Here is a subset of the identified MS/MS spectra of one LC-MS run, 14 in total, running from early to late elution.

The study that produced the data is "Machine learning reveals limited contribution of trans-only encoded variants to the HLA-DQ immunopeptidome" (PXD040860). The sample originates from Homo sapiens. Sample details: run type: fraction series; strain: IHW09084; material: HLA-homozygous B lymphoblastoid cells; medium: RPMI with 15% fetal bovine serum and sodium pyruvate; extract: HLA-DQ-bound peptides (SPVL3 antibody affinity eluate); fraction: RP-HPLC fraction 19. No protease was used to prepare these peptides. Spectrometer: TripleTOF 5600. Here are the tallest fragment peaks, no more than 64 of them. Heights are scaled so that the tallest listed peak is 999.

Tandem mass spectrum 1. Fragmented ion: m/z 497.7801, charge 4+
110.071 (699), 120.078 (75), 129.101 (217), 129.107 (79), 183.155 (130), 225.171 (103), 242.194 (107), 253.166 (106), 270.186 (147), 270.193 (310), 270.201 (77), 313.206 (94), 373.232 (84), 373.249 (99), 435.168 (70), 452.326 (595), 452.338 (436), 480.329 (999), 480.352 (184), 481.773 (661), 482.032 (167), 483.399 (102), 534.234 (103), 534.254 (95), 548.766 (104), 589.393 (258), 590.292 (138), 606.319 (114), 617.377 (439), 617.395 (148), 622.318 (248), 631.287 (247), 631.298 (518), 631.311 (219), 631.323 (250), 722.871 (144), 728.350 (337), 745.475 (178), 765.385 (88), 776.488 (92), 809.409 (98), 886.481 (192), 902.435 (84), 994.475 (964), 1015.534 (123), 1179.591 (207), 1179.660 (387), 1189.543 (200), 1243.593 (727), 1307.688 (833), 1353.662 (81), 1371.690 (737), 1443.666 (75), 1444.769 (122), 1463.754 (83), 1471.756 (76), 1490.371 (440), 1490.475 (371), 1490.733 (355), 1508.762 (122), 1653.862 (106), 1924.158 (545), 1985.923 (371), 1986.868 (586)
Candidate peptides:
1) RIPLHKFTSIRRTM(ox)SE (confidence 90%)
Intensity explained: 31%; Residues the ladder does not order: R1-I2, P3-L4, T8-E16
Marked peaks: 548.766 -> y9++, 1243.593 -> y10, 622.318 -> y10++, 1371.690 -> y11, 1508.762 -> y12, 270.193 -> b2, 480.329 -> b4, 617.395 -> b5, 745.475 -> b6, 373.249 -> b6++, 1444.769 -> y12-CH4SO, 1490.733 -> y12-H2O, 253.166 -> b2-NH3, 242.194 -> a2, 589.393 -> a5, 110.071 -> immonium H, 120.078 -> immonium F

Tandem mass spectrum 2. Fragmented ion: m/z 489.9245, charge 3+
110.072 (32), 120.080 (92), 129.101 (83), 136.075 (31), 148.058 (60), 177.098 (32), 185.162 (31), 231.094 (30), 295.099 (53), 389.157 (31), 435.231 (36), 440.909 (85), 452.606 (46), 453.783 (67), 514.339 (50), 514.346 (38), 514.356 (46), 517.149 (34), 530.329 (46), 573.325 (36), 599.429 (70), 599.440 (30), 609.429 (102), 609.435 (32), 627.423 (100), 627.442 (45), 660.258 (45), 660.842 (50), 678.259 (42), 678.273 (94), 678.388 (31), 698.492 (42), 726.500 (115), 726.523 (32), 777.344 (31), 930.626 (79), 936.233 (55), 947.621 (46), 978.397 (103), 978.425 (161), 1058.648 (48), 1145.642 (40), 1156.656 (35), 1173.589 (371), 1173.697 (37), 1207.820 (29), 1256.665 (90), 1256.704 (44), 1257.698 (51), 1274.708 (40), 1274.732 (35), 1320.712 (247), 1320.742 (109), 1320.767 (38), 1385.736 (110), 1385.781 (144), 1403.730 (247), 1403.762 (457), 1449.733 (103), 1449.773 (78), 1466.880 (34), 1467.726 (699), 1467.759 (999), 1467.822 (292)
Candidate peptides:
1) RKTKLVGFQDM(ox)E (confidence 90%)
Intensity explained: 31%; Residues the ladder does not order: R1-K4, G7-Q9
Marked peaks: 148.058 -> y1, 295.099 -> y2, 514.346 -> b4, 627.423 -> b5, 726.500 -> b6, 1058.648 -> b9, 1173.697 -> b10, 1320.712 -> b11, 678.273 -> y6-CH4SO, 777.344 -> y7-CH4SO, 609.429 -> b5-H2O, 1156.656 -> b10-NH3, 599.440 -> a5, 1467.759 -> prec, 120.080 -> immonium F

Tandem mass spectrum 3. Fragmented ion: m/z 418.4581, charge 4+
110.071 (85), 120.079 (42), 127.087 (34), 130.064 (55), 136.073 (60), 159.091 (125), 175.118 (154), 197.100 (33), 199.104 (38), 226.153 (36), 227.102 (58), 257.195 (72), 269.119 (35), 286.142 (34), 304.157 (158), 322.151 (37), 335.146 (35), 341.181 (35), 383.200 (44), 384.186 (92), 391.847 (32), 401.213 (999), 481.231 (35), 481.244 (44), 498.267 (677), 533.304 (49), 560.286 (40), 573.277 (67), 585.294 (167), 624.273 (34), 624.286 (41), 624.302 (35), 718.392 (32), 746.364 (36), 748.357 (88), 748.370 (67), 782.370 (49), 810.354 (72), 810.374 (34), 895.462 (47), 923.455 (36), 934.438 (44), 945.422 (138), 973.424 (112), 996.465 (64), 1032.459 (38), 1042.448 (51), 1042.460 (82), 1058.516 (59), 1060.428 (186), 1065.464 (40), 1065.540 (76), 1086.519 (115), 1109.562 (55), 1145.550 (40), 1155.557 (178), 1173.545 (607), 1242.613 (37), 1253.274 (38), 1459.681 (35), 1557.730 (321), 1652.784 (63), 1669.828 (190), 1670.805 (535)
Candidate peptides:
1) IPKNM(ox)HWYSPPER (confidence 98%)
Intensity explained: 69%; Residues the ladder does not order: P2-H6
Marked peaks: 175.118 -> y1, 304.157 -> y2, 401.213 -> y3, 498.267 -> y4, 585.294 -> y5, 748.357 -> y6, 934.438 -> y7, 1557.730 -> y12, 923.455 -> b7, 1086.519 -> b8, 1173.545 -> b9, 383.200 -> y3-H2O, 384.186 -> y3-NH3, 481.244 -> y4-NH3, 1155.557 -> b9-H2O, 895.462 -> a7, 1058.516 -> a8, 1145.550 -> a9, 1670.805 -> prec, 226.153 -> int(PK), 227.102 -> int(PE), 624.286 -> int(PKNM(ox)H), 810.374 -> int(PKNM(ox)HW), 110.071 -> immonium H, 136.073 -> immonium Y, 159.091 -> immonium W

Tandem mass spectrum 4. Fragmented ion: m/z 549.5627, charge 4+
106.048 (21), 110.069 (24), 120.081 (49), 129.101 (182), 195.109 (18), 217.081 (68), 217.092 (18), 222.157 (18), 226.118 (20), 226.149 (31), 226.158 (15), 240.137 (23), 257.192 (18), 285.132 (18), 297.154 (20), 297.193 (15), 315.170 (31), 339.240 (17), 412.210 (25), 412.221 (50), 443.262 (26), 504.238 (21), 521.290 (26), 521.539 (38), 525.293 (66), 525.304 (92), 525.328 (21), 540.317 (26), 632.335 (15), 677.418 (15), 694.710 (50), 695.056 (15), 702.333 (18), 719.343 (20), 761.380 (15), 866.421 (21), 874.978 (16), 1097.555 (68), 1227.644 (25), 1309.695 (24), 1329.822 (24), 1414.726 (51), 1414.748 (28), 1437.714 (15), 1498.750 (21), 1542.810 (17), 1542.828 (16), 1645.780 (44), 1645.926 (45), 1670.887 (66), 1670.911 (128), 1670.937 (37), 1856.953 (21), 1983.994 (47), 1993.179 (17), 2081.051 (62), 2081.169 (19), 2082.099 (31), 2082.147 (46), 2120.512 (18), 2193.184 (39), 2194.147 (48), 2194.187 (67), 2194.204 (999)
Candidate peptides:
1) LPKADKKAVIQHFQEKVES (confidence 90%)
Intensity explained: 24%; Residues the ladder does not order: P2-K3, A4-D5, A8-H12, Q14-E18
Marked peaks: 106.048 -> y1, 719.343 -> y6, 866.421 -> y7, 1414.726 -> y12, 1542.828 -> y13, 1670.911 -> y14, 1856.953 -> y16, 2082.147 -> y18, 694.710 -> y18+++, 521.290 -> y18++++, 339.240 -> b3, 525.304 -> b5, 1329.822 -> b12, 217.081 -> y2-H2O, 702.333 -> y6-NH3, 297.193 -> int(PKA), 443.262 -> int(KADK), 110.069 -> immonium H, 120.081 -> immonium F, 521.539 -> y18++++ 13C

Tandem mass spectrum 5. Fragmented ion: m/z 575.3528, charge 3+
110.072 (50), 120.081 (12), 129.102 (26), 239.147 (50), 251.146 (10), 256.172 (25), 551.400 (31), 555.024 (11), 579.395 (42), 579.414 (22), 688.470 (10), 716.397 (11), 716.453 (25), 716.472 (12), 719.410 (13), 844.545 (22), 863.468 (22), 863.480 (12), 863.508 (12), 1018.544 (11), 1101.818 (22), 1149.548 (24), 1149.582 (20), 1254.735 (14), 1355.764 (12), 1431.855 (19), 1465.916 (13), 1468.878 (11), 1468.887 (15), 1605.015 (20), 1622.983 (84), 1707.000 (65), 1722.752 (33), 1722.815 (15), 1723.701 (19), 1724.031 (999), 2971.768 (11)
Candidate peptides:
1) VRIPLHKFTSIRRT (confidence 90%)
Intensity explained: 74%; Residues the ladder does not order: V1-R2, P4-L5, F8-R13
Marked peaks: 1355.764 -> y11, 1468.878 -> y12, 256.172 -> b2, 579.395 -> b5, 716.453 -> b6, 844.545 -> b7, 1605.015 -> b13, 716.397 -> y6-NH3, 863.468 -> y7-NH3, 239.147 -> b2-NH3, 120.081 -> b2-NH3++, 1431.855 -> b12-NH3, 551.400 -> a5, 1724.031 -> prec, 110.072 -> immonium H

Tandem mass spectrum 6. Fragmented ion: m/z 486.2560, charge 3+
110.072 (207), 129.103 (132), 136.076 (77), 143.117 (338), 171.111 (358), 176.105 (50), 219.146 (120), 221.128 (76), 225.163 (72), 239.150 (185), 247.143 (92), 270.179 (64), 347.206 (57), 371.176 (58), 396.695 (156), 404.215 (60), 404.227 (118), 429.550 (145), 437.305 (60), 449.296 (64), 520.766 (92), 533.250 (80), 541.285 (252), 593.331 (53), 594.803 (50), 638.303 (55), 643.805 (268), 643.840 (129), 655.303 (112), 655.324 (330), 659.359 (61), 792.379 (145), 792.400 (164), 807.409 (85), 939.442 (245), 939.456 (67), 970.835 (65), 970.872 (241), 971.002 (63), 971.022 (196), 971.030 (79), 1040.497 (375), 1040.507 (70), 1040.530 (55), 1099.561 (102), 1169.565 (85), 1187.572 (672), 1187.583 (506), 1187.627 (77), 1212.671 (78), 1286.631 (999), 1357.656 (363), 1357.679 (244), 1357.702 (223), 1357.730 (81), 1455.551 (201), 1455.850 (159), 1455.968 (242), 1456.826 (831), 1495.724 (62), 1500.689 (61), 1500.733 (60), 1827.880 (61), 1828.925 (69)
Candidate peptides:
1) VAVFTFHNHGRTA (confidence 99%)
Intensity explained: 40%; Residues the ladder does not order: R11-A13
Marked peaks: 347.206 -> y3, 404.227 -> y4, 541.285 -> y5, 655.324 -> y6, 792.379 -> y7, 396.695 -> y7++, 939.456 -> y8, 1040.507 -> y9, 1187.572 -> y10, 1286.631 -> y11, 429.550 -> y11+++, 1357.679 -> y12, 171.111 -> b2, 270.179 -> b3, 638.303 -> y6-NH3, 1169.565 -> y10-H2O, 143.117 -> a2, 533.250 -> int(FTFH), 110.072 -> immonium H

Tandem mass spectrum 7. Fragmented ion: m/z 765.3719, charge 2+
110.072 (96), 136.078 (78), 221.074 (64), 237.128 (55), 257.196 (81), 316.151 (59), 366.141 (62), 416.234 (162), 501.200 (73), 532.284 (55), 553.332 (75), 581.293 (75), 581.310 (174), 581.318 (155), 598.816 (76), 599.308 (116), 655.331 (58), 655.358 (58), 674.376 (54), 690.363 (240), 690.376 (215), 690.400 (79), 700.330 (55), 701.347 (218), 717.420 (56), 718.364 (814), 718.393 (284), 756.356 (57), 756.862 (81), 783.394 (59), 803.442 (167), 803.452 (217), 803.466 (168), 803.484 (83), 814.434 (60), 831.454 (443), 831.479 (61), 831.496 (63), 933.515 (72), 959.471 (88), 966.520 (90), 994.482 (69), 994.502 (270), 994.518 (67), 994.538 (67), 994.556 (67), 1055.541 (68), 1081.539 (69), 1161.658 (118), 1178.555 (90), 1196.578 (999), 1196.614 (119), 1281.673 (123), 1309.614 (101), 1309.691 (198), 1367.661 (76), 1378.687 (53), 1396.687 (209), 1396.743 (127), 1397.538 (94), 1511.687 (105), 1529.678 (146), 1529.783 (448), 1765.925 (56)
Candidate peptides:
1) NPRVNHLYSDLSD (confidence 99%)
Intensity explained: 46%; Residues the ladder does not order: N1-N5
Marked peaks: 221.074 -> y2, 581.318 -> b5, 718.364 -> b6, 831.454 -> b7, 416.234 -> b7++, 994.518 -> b8, 1081.539 -> b9, 1196.578 -> b10, 655.331 -> b11++, 1396.687 -> b12, 316.151 -> y3-H2O, 701.347 -> b6-NH3, 814.434 -> b7-NH3, 532.284 -> b9-H2O++, 1178.555 -> b10-H2O, 1378.687 -> b12-H2O, 690.376 -> a6, 966.520 -> a8, 756.356 -> prec-H2O++, 756.862 -> prec-NH3++, 110.072 -> immonium H, 136.078 -> immonium Y

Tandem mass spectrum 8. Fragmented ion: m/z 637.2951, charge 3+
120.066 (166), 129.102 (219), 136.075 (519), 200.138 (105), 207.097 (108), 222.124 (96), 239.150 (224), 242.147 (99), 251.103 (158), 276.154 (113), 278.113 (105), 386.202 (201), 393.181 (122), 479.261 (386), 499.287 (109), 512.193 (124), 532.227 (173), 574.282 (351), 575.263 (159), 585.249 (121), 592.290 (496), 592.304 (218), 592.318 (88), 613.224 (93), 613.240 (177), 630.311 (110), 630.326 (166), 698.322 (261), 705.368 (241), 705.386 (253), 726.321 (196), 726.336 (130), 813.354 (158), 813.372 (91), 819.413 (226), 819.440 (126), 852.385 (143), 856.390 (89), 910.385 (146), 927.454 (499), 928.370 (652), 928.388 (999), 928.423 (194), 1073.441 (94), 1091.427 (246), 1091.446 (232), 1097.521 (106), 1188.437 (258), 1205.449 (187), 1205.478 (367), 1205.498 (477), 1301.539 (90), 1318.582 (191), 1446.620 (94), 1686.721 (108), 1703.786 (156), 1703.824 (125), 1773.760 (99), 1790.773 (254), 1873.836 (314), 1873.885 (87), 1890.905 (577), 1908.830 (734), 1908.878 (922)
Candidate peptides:
1) MDTDQNTRENLTGINST (confidence 90%)
Intensity explained: 26%; Residues the ladder does not order: M1-E9, T12-N15
Marked peaks: 120.066 -> y1, 207.097 -> y2, 592.290 -> y6, 705.386 -> y7, 819.413 -> y8, 1091.446 -> b9, 1205.478 -> b10, 1318.582 -> b11, 1703.786 -> b15, 852.385 -> b15++, 1790.773 -> b16, 574.282 -> y6-H2O, 575.263 -> y6-NH3, 1073.441 -> b9-H2O, 1188.437 -> b10-NH3, 1301.539 -> b11-NH3, 1686.721 -> b15-NH3, 1773.760 -> b16-NH3, 386.202 -> int(NLTG)

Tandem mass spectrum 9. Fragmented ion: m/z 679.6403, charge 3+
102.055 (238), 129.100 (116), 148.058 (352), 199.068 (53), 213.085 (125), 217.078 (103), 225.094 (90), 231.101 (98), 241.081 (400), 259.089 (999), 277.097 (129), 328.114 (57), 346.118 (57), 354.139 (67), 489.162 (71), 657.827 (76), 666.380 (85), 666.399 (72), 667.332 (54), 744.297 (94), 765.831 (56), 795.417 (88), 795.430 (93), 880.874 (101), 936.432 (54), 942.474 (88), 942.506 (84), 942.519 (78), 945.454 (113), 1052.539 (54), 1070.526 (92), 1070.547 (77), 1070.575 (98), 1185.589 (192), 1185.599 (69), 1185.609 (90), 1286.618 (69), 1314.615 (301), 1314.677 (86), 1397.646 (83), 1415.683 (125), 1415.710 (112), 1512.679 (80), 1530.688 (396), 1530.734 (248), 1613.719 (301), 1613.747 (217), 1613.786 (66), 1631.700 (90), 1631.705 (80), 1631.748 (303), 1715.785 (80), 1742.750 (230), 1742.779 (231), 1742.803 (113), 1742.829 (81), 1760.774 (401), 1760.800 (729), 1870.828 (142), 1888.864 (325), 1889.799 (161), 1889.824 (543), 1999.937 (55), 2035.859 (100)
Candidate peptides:
1) KSLLSHEFQDETDTEEE (confidence 99%)
Intensity explained: 51%; Residues the ladder does not order: K1-H6
Marked peaks: 148.058 -> y1, 666.399 -> b6, 795.430 -> b7, 942.506 -> b8, 1070.575 -> b9, 1185.589 -> b10, 1314.615 -> b11, 657.827 -> b11++, 1415.683 -> b12, 1530.688 -> b13, 1631.748 -> b14, 1760.800 -> b15, 1889.824 -> b16, 259.089 -> y2-H2O, 1052.539 -> b9-H2O, 1397.646 -> b12-H2O, 1512.679 -> b13-H2O, 1613.747 -> b14-H2O, 1742.779 -> b15-H2O, 936.432 -> b16-H2O++, 354.139 -> int(SHE), 102.055 -> immonium E

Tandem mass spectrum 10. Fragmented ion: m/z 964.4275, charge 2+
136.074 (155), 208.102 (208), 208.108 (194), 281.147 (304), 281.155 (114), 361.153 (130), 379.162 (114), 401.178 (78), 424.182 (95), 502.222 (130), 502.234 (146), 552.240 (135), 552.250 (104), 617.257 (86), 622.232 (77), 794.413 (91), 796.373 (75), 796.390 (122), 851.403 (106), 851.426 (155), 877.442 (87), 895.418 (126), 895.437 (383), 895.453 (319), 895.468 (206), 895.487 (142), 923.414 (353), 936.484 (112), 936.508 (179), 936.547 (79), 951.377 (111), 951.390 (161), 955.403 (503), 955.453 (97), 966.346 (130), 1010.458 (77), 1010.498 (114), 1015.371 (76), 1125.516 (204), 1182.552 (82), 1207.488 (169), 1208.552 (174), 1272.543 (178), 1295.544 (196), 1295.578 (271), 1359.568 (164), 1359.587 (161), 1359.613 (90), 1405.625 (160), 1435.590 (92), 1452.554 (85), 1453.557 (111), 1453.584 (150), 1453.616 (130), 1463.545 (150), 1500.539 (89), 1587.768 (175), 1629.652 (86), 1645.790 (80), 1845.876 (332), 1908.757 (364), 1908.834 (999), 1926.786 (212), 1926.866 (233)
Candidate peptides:
1) QPTNQSM(ox)DDTREDIYV (confidence 90%)
Intensity explained: 29%; Residues the ladder does not order: Q1-Q5, R11-I14, Y15-V16
Marked peaks: 281.147 -> y2, 794.413 -> y6, 895.453 -> y7, 1010.498 -> y8, 1125.516 -> y9, 1272.543 -> y10, 1359.568 -> y11, 877.442 -> y7-H2O, 1208.552 -> y10-CH4SO, 1295.578 -> y11-CH4SO, 208.108 -> b2-H2O, 424.182 -> b4-NH3, 552.240 -> b5-NH3, 1015.371 -> b9-H2O, 1629.652 -> b14-H2O, 955.403 -> prec-H2O++, 401.178 -> int(RED), 136.074 -> immonium Y

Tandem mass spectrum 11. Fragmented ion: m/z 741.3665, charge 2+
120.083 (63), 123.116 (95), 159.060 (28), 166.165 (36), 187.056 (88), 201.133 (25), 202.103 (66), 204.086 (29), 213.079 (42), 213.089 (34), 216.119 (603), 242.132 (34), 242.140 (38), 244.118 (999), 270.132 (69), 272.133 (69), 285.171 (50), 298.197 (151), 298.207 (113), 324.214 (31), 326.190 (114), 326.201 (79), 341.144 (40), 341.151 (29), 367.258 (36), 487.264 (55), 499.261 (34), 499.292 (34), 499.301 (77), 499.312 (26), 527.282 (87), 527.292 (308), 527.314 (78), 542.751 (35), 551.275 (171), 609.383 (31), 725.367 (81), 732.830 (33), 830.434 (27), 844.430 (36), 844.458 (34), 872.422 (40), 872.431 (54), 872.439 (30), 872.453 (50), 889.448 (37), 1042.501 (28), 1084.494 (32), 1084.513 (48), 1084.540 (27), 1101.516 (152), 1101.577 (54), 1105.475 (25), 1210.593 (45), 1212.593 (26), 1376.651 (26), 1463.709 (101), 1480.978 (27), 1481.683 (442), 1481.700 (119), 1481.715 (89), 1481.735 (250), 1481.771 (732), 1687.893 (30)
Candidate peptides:
1) RDLNRSFPDQFS (confidence 90%)
Intensity explained: 15%; Residues the ladder does not order: R1-D2, L3-N4, R5-F7, P8-D9, Q10-F11
Marked peaks: 1210.593 -> y10, 272.133 -> b2, 499.261 -> b4, 889.448 -> b7, 1101.516 -> b9, 551.275 -> b9++, 1376.651 -> b11, 725.367 -> b6-NH3, 872.439 -> b7-NH3, 1084.513 -> b9-NH3, 542.751 -> b9-NH3++, 1212.593 -> b10-NH3, 732.830 -> prec-NH3++, 1481.700 -> prec, 120.083 -> immonium F

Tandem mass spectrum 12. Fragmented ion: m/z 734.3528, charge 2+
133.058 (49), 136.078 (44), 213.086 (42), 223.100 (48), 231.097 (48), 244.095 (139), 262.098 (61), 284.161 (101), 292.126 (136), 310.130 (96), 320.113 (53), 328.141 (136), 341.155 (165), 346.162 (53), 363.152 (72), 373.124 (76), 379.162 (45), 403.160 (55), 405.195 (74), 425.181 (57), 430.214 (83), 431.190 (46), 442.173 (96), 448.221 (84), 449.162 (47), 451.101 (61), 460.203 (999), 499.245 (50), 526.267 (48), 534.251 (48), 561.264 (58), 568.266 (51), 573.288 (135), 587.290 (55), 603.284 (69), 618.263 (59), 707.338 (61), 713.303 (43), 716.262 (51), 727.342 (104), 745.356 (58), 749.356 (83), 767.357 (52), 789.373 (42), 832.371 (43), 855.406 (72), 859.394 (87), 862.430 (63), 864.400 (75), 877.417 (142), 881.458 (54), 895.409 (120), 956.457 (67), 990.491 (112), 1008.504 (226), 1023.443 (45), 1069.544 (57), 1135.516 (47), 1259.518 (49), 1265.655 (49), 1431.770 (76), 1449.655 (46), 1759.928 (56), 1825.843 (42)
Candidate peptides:
1) STLQSSYQIPTEN (confidence 90%)
Intensity explained: 45%; Residues the ladder does not order: S1-S6, T11-N13
Marked peaks: 363.152 -> y3, 460.203 -> y4, 573.288 -> y5, 864.400 -> y7, 767.357 -> b7, 895.409 -> b8, 1008.504 -> b9, 244.095 -> y2-H2O, 284.161 -> b3-H2O, 499.245 -> b5-H2O, 749.356 -> b7-H2O, 877.417 -> b8-H2O, 990.491 -> b9-H2O, 213.086 -> int(TE-H2O), 231.097 -> int(TE), 379.162 -> int(SYQ), 136.078 -> immonium Y

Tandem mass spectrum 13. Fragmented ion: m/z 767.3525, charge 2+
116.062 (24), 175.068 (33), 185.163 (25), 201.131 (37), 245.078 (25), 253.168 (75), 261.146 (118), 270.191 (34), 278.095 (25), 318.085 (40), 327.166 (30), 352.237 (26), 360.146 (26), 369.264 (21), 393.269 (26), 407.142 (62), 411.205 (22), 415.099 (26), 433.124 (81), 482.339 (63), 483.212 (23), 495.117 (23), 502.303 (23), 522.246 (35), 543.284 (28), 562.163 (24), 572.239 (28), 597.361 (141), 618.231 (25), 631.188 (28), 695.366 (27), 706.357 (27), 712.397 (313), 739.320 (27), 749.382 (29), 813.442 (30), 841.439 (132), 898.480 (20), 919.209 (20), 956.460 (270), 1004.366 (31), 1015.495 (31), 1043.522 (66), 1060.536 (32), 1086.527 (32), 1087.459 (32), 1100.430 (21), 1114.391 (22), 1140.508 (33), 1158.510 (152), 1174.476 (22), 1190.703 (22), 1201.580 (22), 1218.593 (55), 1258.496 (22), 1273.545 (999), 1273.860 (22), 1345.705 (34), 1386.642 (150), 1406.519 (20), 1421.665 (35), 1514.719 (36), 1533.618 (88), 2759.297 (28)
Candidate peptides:
1) LRVLDDEDSDDLE (confidence 99%)
Intensity explained: 64%; Residues the ladder does not order: L1-R2
Marked peaks: 261.146 -> y2, 270.191 -> b2, 369.264 -> b3, 482.339 -> b4, 597.361 -> b5, 712.397 -> b6, 841.439 -> b7, 956.460 -> b8, 522.246 -> b9++, 1158.510 -> b10, 1273.545 -> b11, 1386.642 -> b12, 253.168 -> b2-NH3, 352.237 -> b3-NH3, 695.366 -> b6-NH3, 1140.508 -> b10-H2O, 813.442 -> a7

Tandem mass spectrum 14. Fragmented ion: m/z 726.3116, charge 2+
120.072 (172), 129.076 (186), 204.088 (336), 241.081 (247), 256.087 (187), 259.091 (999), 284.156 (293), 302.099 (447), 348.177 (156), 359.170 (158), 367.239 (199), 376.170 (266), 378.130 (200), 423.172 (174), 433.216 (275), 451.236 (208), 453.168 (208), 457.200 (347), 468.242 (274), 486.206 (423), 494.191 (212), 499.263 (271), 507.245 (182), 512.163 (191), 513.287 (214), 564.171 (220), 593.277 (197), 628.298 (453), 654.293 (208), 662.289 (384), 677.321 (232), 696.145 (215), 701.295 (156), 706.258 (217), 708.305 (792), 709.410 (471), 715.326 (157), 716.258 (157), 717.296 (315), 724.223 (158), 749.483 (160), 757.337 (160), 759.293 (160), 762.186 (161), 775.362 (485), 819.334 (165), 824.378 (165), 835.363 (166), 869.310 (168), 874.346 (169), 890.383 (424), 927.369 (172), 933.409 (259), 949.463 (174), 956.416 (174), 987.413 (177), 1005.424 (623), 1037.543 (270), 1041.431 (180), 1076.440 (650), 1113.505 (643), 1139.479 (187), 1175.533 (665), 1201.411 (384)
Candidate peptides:
1) (ac)-ADKEAAFDDAVEE (confidence 99%)
Intensity explained: 32%; Residues the ladder does not order: A1-A6
Marked peaks: 376.170 -> y3, 628.298 -> b6, 775.362 -> b7, 890.383 -> b8, 1005.424 -> b9, 1076.440 -> b10, 1175.533 -> b11, 259.091 -> y2-H2O, 757.337 -> b7-H2O, 987.413 -> b9-H2O, 717.296 -> prec-H2O++, 302.099 -> int(DDA), 378.130 -> int(FDD)